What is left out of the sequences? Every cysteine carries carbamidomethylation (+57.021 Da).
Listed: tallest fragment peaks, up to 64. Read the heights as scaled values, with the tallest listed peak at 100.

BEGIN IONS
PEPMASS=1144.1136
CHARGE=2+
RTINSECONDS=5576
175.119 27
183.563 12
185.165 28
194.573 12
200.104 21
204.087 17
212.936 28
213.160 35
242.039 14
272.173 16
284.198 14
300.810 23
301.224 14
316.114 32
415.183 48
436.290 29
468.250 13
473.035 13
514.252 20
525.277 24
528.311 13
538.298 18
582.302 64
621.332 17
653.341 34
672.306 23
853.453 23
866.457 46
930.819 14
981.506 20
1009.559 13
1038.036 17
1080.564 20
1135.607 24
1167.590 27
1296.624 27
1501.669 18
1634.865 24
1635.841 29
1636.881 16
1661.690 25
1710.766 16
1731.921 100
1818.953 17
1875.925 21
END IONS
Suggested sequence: LVAQGSPPLKEWQSLAGPHGSK
Certainty: 0.99
PTMs: none; Precursor error: +0.3 ppm; Intensity explained: 53%; Bond coverage: 11 of 21; Protein match: Peroxisomal bifunctional enzyme (Ehhadh, P07896); Observed mass: 2286.213 Da; Stretches of unproven order: L1-V2, Q4-G5, P7-K10, S14-L15, P18-K22
Fragment ions:
m/z 1731.921: y16
m/z 582.302: y6
m/z 866.457: y16++
m/z 213.160: b2
m/z 653.341: y7
m/z 436.290: internal PPLK
m/z 185.165: a2
m/z 1167.590: y11
m/z 1296.624: y12
m/z 1135.607: prec-NH3++
m/z 1634.865: b15
m/z 525.277: y5
m/z 853.453: y9
m/z 200.104: internal AQ
m/z 981.506: y10
m/z 538.298: b6-H2O
m/z 1038.036: y20++
m/z 1818.953: y17
m/z 284.198: b3

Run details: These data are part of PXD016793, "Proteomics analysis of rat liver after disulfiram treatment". The sample was obtained from Rattus norvegicus. Recorded for this sample: strain: Sprague-Dawley; material: liver; treatment: disulfiram; dose: 100 mg/kg body weight; medium: standard diet; time: 12 weeks. Digest: trypsin. Acquisition details: instrument Q Exactive, fragmentation HCD.